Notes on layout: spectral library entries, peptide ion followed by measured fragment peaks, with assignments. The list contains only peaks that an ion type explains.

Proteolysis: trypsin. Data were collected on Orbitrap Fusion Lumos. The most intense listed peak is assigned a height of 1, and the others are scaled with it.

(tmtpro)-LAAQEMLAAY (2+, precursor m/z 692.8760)
	182.081 0.062 = y1
	200.102 0.035 = internal AQ
	245.129 0.031 = internal ML
	253.117 0.030 = y2
	258.108 0.102 = internal QE
	305.215 0.031 = cleaved tag
	329.145 0.027 = internal AQE
	418.299 0.100 = b1
	489.334 0.313 = b2
	560.373 0.376 = b3
	688.430 0.371 = b4
	789.474 0.048 = a5
	817.472 1.000 = b5
	948.513 0.503 = b6
	1061.599 0.036 = b7
	1132.626 0.029 = b8
How sure: 99%